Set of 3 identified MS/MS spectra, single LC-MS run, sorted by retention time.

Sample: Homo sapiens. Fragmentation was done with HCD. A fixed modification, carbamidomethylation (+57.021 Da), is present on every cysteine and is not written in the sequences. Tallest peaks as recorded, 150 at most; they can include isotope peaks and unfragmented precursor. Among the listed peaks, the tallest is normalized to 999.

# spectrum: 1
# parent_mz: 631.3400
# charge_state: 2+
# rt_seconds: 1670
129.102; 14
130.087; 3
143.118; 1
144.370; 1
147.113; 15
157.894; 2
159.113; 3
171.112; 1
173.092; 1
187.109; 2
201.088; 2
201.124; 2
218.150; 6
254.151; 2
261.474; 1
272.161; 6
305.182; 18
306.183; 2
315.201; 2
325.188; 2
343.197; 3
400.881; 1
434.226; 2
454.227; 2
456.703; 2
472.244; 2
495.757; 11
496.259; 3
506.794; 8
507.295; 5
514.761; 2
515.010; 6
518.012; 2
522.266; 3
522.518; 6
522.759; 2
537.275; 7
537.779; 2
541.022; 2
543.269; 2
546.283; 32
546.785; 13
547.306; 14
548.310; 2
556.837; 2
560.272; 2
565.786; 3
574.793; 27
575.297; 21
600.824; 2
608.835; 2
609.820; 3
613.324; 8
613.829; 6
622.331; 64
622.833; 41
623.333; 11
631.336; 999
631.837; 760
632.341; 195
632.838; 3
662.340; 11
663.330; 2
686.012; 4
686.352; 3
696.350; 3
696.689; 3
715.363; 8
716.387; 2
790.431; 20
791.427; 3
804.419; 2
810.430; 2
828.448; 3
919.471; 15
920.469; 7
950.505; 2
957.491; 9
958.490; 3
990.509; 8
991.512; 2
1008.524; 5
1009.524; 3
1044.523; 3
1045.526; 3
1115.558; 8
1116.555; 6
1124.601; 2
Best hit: LGTAEKDLESAK (very likely, 90%)
Error: +7.4 ppm | Explained intensity: 96% | Protein: Rap1 GTPase-GDP dissociation stimulator 1 (RAP1GDS1, P52306) | Protein's organism: Homo sapiens
Matched peaks: y1-H2O (129.10); y1-NH3 (130.09); a2 (143.12); y1 (147.11); b2 (171.11); int TA (173.09); int AE (201.09); y2-NH3 (201.12); y2 (218.15); b3-H2O (254.15); b3 (272.16); y3 (305.18); y3+i (306.18); a4 (315.20); b4-H2O (325.19); b4 (343.20); y4 (434.23); b5-H2O (454.23); b5 (472.24); y9²⁺ (495.76); y9²⁺+i (496.26); b10²⁺ (522.76); y10-H2O²⁺ (537.28); y10-H2O²⁺+i (537.78); y10²⁺ (546.28); y10²⁺+i (546.79); y5 (547.31); y5+i (548.31); y11-H2O²⁺ (565.79); y11²⁺ (574.79); y11²⁺+i (575.30); precursor-H2O²⁺ (622.33); precursor-H2O²⁺+i (622.83); precursor-H2O²⁺+2i (623.33); precursor²⁺ (631.34); precursor²⁺+i (631.84); precursor²⁺+2i (632.34); precursor²⁺+3i (632.84); y6 (662.34); b7 (715.36); y7 (790.43); y7+i (791.43); b8-H2O (810.43); b8 (828.45); y8 (919.47); y8+i (920.47); b9 (957.49); b9+i (958.49); y9 (990.51); y9+i (991.51); b10 (1044.52); b10+i (1045.53); b11 (1115.56); b11+i (1116.56)

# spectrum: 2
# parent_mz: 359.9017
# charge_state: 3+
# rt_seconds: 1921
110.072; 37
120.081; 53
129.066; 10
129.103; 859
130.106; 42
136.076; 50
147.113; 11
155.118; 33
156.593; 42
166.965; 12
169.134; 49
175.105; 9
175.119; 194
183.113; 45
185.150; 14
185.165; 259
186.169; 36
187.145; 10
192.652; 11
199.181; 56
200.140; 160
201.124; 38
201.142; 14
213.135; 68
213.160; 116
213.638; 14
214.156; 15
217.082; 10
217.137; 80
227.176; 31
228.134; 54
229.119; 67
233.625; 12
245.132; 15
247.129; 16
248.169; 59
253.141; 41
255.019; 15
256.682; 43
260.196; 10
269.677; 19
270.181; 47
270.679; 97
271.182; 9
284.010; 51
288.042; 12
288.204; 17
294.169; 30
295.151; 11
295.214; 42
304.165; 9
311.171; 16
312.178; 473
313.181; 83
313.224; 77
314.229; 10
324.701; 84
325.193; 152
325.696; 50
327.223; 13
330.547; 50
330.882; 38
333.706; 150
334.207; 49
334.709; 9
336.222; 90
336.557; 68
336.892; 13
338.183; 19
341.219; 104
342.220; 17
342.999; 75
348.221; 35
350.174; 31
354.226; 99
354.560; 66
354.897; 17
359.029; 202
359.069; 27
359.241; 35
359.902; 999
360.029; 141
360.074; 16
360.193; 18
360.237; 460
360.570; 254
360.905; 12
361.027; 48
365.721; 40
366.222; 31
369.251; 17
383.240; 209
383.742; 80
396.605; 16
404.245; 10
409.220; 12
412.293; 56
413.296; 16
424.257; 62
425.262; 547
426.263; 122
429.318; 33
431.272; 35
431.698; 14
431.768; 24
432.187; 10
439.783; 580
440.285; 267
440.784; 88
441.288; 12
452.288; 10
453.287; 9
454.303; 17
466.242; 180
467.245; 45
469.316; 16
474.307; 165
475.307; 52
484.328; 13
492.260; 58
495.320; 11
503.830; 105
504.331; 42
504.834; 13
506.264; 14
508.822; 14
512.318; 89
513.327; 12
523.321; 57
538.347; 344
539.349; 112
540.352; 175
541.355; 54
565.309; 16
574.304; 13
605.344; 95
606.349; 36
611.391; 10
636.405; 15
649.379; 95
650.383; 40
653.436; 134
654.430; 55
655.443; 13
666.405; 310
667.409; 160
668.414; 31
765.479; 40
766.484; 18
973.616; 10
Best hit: AKLVQILHR (near certain, 99%)
Error: +1.3 ppm | Explained intensity: 63% | Protein: Rap1 GTPase-GDP dissociation stimulator 1 (RAP1GDS1, P52306) | Protein's organism: Homo sapiens
Matched peaks: immonium H (110.07); y2²⁺ (156.59); y1 (175.12); b2-NH3 (183.11); int LV-CO (185.17); int LV-CO+i (186.17); int IL-CO (199.18); b2 (200.14); b2+i (201.14); y3²⁺ (213.14); int LV (213.16); y3²⁺+i (213.64); int IL (227.18); int VQ (228.13); y4²⁺ (269.68); b5²⁺ (270.68); b5²⁺+i (271.18); y2-H2O (294.17); y2-NH3 (295.15); b3-H2O (295.21); y2 (312.18); y2+i (313.18); b3 (313.22); b3+i (314.23); y5-NH3²⁺ (325.19); y5-NH3²⁺+i (325.70); b6²⁺ (327.22); y5²⁺ (333.71); y5²⁺+i (334.21); y5²⁺+2i (334.71); y8³⁺ (336.22); y8³⁺+i (336.56); y8³⁺+2i (336.89); int LVQ (341.22); int LVQ+i (342.22); precursor-NH3³⁺ (354.23); precursor-NH3³⁺+i (354.56); precursor-NH3³⁺+2i (354.90); precursor³⁺ (359.90); y6²⁺ (383.24); y6²⁺+i (383.74); b4 (412.29); b4+i (413.30); y3 (425.26); y3+i (426.26); y7-NH3²⁺ (431.27); y7²⁺ (439.78); y7²⁺+i (440.29); y7²⁺+2i (440.78); y7²⁺+3i (441.29); int LVQI (454.30); int KLVQ (469.32); y8-NH3²⁺ (495.32); y8²⁺ (503.83); y8²⁺+i (504.33); y8²⁺+2i (504.83); b5-NH3 (523.32); y4 (538.35); precursor²⁺ (539.35); b5 (540.35); b5+i (541.36); b6-NH3 (636.41); y5-NH3 (649.38); y5-NH3+i (650.38); b6 (653.44); y5 (666.41); y5+i (667.41); y5+2i (668.41); y6 (765.48); y6+i (766.48)

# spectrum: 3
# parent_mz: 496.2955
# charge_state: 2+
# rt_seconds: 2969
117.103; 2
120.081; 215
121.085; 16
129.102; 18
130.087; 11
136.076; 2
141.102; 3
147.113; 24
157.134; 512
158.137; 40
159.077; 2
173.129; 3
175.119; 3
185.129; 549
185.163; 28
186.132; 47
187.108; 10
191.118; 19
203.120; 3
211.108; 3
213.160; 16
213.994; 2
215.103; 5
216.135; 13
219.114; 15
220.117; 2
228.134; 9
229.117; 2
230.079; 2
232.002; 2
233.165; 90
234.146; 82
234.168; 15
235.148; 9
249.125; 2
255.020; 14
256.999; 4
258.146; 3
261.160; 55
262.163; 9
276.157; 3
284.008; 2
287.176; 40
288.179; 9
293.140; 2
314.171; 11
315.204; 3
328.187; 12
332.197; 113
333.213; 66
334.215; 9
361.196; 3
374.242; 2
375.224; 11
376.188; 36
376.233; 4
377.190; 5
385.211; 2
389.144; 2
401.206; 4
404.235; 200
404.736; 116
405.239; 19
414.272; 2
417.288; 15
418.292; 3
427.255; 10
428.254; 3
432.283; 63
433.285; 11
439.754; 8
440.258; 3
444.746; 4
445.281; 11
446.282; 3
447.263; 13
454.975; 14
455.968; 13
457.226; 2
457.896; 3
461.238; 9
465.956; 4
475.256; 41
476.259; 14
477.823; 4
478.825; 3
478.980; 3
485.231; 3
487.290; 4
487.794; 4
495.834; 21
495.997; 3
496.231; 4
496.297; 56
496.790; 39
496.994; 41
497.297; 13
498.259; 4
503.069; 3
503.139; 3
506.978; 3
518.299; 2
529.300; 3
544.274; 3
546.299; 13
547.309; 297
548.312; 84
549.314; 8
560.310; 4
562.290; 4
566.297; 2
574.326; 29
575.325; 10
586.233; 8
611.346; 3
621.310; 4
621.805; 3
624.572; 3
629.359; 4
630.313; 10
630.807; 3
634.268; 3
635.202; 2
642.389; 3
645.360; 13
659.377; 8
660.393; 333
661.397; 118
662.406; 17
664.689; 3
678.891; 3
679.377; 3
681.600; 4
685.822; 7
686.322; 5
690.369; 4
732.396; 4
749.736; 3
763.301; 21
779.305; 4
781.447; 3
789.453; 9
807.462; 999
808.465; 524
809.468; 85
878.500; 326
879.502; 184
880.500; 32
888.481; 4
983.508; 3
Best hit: LAFLDVVSK (near certain, 99%)
Error: +1.5 ppm | Explained intensity: 91% | Protein: Rap1 GTPase-GDP dissociation stimulator 1 (RAP1GDS1, P52306) | Protein's organism: Homo sapiens
Matched peaks: immonium F (120.08); immonium F+i (121.09); y1-H2O (129.10); y1-NH3 (130.09); y1 (147.11); a2 (157.13); a2+i (158.14); b2 (185.13); b2+i (186.13); int VS (187.11); int AF-CO (191.12); int DV (215.10); y2-H2O (216.14); int AF (219.11); int AF+i (220.12); int LD (229.12); int FL-CO (233.17); y2 (234.15); int FL-CO+i (234.17); y2+i (235.15); int FL (261.16); int FL+i (262.16); int DVV (314.17); y3-H2O (315.20); int LDV (328.19); b3 (332.20); y3 (333.21); y3+i (334.22); int FLD (376.19); int FLD+i (377.19); int DVVS (401.21); y7²⁺ (404.24); y7²⁺+i (404.74); y7²⁺+2i (405.24); y4-H2O (414.27); a4 (417.29); a4+i (418.29); int LDVV (427.26); int LDVV+i (428.25); y4 (432.28); y4+i (433.29); y8²⁺ (439.75); y8²⁺+i (440.26); b4 (445.28); b4+i (446.28); int FLDV (475.26); int FLDV+i (476.26); precursor-H2O²⁺ (487.29); precursor-H2O²⁺+i (487.79); precursor²⁺ (496.30); y5-H2O (529.30); y5 (547.31); y5+i (548.31); y5+2i (549.31); b5 (560.31); y6-H2O (642.39); b6 (659.38); y6 (660.39); y6+i (661.40); y6+2i (662.41); y7-H2O (789.45); y7 (807.46); y7+i (808.47); y7+2i (809.47); y8 (878.50); y8+i (879.50); y8+2i (880.50)